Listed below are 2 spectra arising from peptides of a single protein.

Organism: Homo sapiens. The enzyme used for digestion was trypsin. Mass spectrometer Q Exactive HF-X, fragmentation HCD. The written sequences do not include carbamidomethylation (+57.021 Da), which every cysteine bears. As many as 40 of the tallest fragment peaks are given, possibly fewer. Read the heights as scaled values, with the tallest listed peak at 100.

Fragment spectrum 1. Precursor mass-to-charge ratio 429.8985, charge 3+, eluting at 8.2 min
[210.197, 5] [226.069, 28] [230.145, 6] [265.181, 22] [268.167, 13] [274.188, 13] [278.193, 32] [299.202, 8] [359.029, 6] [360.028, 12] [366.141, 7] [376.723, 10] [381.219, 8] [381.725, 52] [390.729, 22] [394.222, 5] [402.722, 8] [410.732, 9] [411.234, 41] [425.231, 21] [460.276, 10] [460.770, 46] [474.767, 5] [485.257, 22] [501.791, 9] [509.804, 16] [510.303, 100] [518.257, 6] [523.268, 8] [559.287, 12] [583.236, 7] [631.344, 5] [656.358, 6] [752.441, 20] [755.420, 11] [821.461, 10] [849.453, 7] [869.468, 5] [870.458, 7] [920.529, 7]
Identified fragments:
ion	m/z
y2 +NK[Label:2H(4)]	265.181
y3 +E	394.222
y4 +E	523.268
y6 +PK[Label:2H(4)]	752.441
y6++	376.723
y9++ +VVS[Phospho]	559.287
y7-H3PO4	821.461
y7-H3PO4++	411.234
y8-H3PO4	920.529
y8-H3PO4++	460.770
y9-H3PO4++	510.303
internal VVS[Phospho]	366.141
Peptide: AVVVS[Phospho]PK[Label:2H(4)]EENK[Label:2H(4)]
Probability: 99%

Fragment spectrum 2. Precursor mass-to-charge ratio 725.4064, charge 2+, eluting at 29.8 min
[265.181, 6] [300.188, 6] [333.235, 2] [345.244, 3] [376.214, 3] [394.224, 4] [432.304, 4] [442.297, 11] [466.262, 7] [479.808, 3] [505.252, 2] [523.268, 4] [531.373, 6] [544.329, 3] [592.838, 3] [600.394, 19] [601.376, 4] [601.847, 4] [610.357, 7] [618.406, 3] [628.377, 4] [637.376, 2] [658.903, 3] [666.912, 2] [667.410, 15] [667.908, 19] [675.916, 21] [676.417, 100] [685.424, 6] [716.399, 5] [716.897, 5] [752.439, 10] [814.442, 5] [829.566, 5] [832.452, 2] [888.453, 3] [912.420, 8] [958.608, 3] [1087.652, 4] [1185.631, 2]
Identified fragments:
ion	m/z
y2 +NK[Label:2H(4)]	265.181
y3 +E	394.224
y4 +E	523.268
y6 +PK[Label:2H(4)]	752.439
b3 +R[Label:13C(6)]AV	333.235
b4 +V	432.304
b5 +V	531.373
b10	1185.631
y3-H2O	376.214
y4-H2O	505.252
y5-H2O	637.376
b6-H3PO4	600.394
b8-H3PO4	829.566
b9-H3PO4	958.608
b9-H3PO4++	479.808
b10-H3PO4	1087.652
b10-H3PO4++	544.329
precursor-H3PO4++	676.417
precursor-H2O++	716.399
precursor-NH3++	716.897
Peptide: R[Label:13C(6)]AVVVS[Phospho]PK[Label:2H(4)]EENK[Label:2H(4)]
Probability: 99%

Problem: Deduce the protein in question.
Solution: Cyclin-K (CCNK, O75909).

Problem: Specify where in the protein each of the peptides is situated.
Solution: RAVVVSPKEENK (335-346), AVVVSPKEENK (336-346).

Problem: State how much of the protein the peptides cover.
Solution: 12 of 580 residues; coverage 2%.